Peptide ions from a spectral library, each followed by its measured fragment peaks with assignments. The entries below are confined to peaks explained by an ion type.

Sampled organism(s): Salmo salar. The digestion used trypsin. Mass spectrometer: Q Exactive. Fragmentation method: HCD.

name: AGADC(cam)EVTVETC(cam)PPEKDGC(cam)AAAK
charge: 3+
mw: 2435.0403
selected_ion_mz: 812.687
msms:
- [129.066, 54, "b2"]
- [129.102, 19, "y1-H2O"]
- [130.086, 13, "y1-NH3"]
- [133.043, 41, "Imm-C(cam)"]
- [147.113, 27, "y1"]
- [187.071, 13, "int. AD"]
- [200.103, 38, "b3"]
- [200.140, 10, "y2-H2O"]
- [201.123, 35, "y2-NH3"]
- [218.150, 27, "y2"]
- [229.118, 23, "int. EV"]
- [244.093, 32, "int. GAD"]
- [262.085, 18, "int. TC(cam)"]
- [276.065, 25, "int. DC(cam)"]
- [289.187, 13, "y3"]
- [290.081, 46, "int. C(cam)E"]
- [312.154, 12, "int. EVT-H2O"]
- [315.131, 40, "b4"]
- [324.154, 12, "int. PPE"]
- [330.167, 19, "int. EVT"]
- [347.101, 12, "int. ADC(cam)"]
- [389.148, 23, "int. C(cam)EV"]
- [404.122, 9, "int. GADC(cam)"]
- [405.107, 20, "int. DC(cam)E"]
- [475.160, 9, "b5"]
- [476.142, 8, "int. ADC(cam)E"]
- [523.751, 12, "y10++"]
- [567.277, 9, "int. PPEKD"]
- [572.277, 82, "y11++"]
- [577.279, 29, "y6"]
- [604.204, 23, "b6"]
- [652.293, 15, "y12++"]
- [692.300, 13, "y7"]
- [702.815, 13, "y13++"]
- [758.333, 11, "y14-H2O++"]
- [767.335, 39, "y14++"]
- [816.870, 33, "y15++"]
- [867.396, 74, "y16++"]
- [916.923, 39, "y17++"]
- [981.442, 18, "y18++"]
- [981.937, 26, "y18++ isotope"]
- [1046.481, 23, "y10"]
- [1143.545, 100, "y11"]
- [1303.564, 8, "y12"]
Chance of being right: 99%

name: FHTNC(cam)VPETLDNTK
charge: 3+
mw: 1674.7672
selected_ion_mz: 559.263
msms:
- [110.071, 35, "Imm-H"]
- [120.081, 18, "Imm-F"]
- [129.102, 43, "y1-H2O"]
- [130.086, 17, "y1-NH3"]
- [133.043, 44, "Imm-C(cam)"]
- [147.113, 25, "y1"]
- [250.617, 14, "b4++"]
- [285.135, 73, "b2"]
- [328.151, 19, "int. PET"]
- [330.630, 31, "b5++"]
- [362.202, 31, "y3"]
- [386.183, 23, "b3"]
- [459.230, 23, "y8++"]
- [477.231, 37, "y4"]
- [500.228, 33, "b4"]
- [556.262, 21, "int. PETLD"]
- [642.251, 15, "b5-H2O"]
- [643.236, 14, "b5-NH3"]
- [660.255, 60, "b5"]
- [691.363, 53, "y6"]
- [820.396, 20, "y7"]
- [900.432, 16, "y8-NH3"]
- [917.461, 100, "y8"]
Chance of being right: 99%

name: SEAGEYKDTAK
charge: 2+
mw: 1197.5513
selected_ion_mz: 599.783
msms:
- [102.055, 10, "Imm-E"]
- [129.066, 8, "int. AG"]
- [129.102, 45, "y1-H2O"]
- [130.087, 22, "y1-NH3"]
- [136.076, 11, "Imm-Y"]
- [147.113, 32, "y1"]
- [173.092, 6, "int. TA"]
- [187.072, 12, "int. GE"]
- [189.087, 87, "a2"]
- [199.071, 4, "b2-H2O"]
- [200.141, 4, "y2-H2O"]
- [217.082, 100, "b2"]
- [218.150, 11, "y2"]
- [258.109, 12, "int. EAG"]
- [270.108, 4, "b3-H2O"]
- [288.118, 16, "b3"]
- [292.165, 6, "int. YK"]
- [319.198, 20, "y3"]
- [345.139, 5, "b4"]
- [363.195, 5, "y6++"]
- [418.709, 5, "y7-H2O++"]
- [434.225, 12, "y4"]
- [456.226, 12, "y8++"]
- [482.741, 5, "y9-H2O++"]
- [491.746, 45, "y9++"]
- [547.259, 7, "y10-H2O++"]
- [562.317, 13, "y5"]
- [590.785, 5, "prec-H2O++"]
- [591.263, 5, "prec-NH3++"]
- [725.381, 22, "y6"]
- [765.337, 5, "b7"]
- [854.418, 8, "y7"]
- [880.368, 5, "b8"]
- [911.444, 25, "y8"]
- [982.486, 37, "y9"]
Chance of being right: 99%

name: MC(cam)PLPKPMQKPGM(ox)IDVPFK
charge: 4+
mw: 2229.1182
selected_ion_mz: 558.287
msms:
- [101.071, 8, "Imm-Q"]
- [104.053, 67, "Imm-M"]
- [120.081, 5, "Imm-F"]
- [129.102, 100, "y1-H2O"]
- [130.086, 16, "y1-NH3"]
- [133.043, 10, "Imm-C(cam)"]
- [147.113, 25, "y1"]
- [264.084, 16, "a2"]
- [277.154, 4, "y2-NH3"]
- [292.078, 26, "b2"]
- [294.181, 7, "y2"]
- [339.240, 4, "int. LPK"]
- [357.159, 13, "int. PMQ"]
- [371.175, 10, "int. C(cam)PL"]
- [391.234, 32, "y3"]
- [485.252, 8, "int. KPMQ"]
- [490.301, 16, "y4"]
- [501.927, 6, "y13+++"]
- [510.266, 8, "y9++"]
- [576.977, 5, "y15+++"]
- [582.308, 4, "int. PKPMQ"]
- [647.021, 4, "y17+++"]
- [720.384, 12, "y13-CH4SO++"]
- [752.386, 28, "y13++"]
- [816.435, 4, "y14++"]
- [832.959, 8, "y15-CH4SO++"]
- [864.963, 7, "y15++"]
- [865.468, 10, "y15++ isotope"]
- [955.524, 12, "y9-CH4SO"]
- [1019.523, 13, "y9"]
Chance of being right: 99%